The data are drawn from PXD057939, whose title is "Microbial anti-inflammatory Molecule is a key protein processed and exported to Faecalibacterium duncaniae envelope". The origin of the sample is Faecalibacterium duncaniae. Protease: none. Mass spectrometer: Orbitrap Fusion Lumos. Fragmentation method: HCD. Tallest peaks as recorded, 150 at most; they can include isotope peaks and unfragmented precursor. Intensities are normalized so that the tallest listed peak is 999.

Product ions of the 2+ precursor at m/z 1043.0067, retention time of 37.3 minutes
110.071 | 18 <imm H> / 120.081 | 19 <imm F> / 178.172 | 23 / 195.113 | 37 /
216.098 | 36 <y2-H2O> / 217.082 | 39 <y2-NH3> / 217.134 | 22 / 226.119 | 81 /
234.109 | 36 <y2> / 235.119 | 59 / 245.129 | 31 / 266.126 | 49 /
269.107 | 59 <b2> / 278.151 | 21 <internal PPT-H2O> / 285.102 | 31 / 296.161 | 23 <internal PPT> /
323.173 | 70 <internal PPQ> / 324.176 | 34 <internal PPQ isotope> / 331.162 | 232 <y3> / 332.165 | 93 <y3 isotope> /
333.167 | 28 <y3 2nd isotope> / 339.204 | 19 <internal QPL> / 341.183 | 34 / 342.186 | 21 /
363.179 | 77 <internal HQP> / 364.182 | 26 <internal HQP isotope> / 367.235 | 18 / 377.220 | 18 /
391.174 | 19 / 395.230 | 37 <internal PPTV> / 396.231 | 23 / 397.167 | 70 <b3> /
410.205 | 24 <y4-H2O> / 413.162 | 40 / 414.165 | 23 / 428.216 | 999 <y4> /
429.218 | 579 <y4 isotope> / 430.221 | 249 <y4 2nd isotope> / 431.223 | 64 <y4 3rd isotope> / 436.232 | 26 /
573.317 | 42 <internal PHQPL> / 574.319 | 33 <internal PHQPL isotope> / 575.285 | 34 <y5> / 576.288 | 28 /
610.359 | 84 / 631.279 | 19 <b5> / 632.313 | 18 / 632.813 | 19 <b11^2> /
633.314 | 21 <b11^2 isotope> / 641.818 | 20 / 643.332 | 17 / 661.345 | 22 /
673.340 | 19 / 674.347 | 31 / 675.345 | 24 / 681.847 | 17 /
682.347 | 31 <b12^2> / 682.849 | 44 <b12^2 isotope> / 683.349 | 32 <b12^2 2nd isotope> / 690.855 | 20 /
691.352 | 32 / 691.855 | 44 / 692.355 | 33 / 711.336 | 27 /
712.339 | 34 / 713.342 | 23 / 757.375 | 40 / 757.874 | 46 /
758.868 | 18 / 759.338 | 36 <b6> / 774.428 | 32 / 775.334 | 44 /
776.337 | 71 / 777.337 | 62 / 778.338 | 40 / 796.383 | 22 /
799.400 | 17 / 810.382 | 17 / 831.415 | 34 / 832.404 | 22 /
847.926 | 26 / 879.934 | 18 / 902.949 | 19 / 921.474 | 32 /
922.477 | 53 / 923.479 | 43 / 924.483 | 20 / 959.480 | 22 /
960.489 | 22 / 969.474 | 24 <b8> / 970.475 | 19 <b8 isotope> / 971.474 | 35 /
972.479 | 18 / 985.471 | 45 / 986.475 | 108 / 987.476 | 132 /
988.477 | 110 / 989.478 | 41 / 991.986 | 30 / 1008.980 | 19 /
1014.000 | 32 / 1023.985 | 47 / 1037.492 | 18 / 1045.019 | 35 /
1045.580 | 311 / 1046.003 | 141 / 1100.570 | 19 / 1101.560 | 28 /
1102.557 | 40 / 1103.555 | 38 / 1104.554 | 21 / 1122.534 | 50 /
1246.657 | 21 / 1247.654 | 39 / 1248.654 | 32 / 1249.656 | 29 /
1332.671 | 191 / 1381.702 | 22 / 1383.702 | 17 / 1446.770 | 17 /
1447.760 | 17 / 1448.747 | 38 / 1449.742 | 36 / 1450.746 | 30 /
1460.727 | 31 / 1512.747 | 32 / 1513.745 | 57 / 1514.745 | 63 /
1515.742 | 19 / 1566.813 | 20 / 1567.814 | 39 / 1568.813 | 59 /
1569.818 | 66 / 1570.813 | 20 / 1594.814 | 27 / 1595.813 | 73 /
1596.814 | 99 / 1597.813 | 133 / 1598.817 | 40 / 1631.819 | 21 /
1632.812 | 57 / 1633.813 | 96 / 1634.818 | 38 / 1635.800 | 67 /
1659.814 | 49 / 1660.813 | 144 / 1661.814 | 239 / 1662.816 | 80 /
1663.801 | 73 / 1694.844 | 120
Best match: MHQPHQPLPPTVM[Oxidation]FPPQS (0.98)
Modifications: oxidation on M13; Formula: C94H141N25O25S2; Mass error: +0.8 ppm; Share of listed intensity explained: 38%; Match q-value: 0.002; Protein: Beta-casein (CSN2, P02666); Protein positions: 159-176